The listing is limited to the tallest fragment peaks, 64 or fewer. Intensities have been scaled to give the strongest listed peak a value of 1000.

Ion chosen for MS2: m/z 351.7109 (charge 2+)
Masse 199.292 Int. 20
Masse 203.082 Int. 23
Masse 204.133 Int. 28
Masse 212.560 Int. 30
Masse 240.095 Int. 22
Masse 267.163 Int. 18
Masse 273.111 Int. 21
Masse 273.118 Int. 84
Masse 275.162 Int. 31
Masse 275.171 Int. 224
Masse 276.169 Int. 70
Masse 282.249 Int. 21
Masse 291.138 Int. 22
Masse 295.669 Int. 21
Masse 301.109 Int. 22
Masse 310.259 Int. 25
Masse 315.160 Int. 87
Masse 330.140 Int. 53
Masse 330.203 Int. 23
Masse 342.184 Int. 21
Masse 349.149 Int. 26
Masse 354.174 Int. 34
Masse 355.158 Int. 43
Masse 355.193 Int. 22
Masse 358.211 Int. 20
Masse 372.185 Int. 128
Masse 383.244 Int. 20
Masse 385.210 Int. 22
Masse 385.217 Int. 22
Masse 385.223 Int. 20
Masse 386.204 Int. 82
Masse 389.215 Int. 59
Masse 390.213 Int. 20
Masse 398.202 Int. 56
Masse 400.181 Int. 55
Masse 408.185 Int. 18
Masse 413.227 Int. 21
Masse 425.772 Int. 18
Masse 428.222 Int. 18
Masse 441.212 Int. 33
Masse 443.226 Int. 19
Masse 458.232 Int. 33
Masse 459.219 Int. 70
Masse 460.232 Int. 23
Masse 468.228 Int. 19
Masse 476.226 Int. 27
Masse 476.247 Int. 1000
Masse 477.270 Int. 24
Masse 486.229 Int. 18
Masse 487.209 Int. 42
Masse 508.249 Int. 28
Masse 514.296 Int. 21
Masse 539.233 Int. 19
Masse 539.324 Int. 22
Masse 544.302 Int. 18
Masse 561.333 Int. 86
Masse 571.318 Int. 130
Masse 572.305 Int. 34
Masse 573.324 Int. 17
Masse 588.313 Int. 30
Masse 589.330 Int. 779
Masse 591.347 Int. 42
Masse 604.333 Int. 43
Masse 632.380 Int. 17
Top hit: LLSNAGK
Match confidence: secure, 98%
Mods: none | Molecular formula: C30H55N9O10 | Calculated mass: 701.4072 Da | Share of listed intensity explained: 65% | Cleavages seen: 5 of 6 | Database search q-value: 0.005 | Protein match: Crotonobetainyl-CoA reductase (NEF87_003131, A0ABY6HW85) | Residues: 507-513
Explained peaks:
204.133 y2
273.118 int. SNA
275.171 y3
330.140 int. SNAG
372.185 y4-17
386.204 int. LSNA
389.215 y4
458.232 y5-18
459.219 y5-17
476.247 y5
571.318 y6-18
572.305 y6-17
589.330 y6

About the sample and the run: Species: Candidatus Lokiarchaeum ossiferum. Digestion was done with trypsin. Data acquired on timsTOF HT.